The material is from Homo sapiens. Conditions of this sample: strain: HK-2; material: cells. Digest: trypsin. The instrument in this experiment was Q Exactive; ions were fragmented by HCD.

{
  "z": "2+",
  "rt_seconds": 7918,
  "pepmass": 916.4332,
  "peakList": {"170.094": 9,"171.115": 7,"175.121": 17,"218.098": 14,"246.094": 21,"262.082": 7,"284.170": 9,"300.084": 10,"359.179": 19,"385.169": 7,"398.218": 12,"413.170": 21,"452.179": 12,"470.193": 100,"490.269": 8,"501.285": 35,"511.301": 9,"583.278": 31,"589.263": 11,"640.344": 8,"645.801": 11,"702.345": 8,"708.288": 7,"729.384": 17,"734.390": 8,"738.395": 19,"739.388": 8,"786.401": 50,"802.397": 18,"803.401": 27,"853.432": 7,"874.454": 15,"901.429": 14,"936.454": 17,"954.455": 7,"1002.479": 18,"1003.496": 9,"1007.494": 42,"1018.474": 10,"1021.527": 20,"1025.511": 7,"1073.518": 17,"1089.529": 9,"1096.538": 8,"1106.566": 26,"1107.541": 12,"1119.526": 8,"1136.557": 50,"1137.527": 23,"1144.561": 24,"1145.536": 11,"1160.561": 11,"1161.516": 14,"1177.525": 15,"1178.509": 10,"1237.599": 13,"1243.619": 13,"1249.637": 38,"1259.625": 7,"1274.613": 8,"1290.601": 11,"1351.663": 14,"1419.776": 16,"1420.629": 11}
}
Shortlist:
- EFGFNMVASDMISLDR (0.90)
Mods: none
Formula: C79H122N20O26S2
Calculated monoisotopic mass: 1830.8281 Da
Precursor error: +13.0 ppm
Intensity explained: 15%
Bonds covered: 8 of 15
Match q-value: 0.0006
Protein match: N-acetylgalactosaminyltransferase 7 (GALNT7, Q86SF2)
Protein positions: 172-187
Species: Homo sapiens
Measured neutral mass: 1830.852 Da
Fragment assignments:
175.121 → y1+ +R
490.269 → y4+ +SLD
734.390 → y6+ +MI
936.454 → y8+ +SD
1007.494 → y9+ +A
1106.566 → y10+ +V
1237.599 → y11+ +M
1351.663 → y12+ +N
1089.529 → y10-NH3+
708.288 → b6-H2O+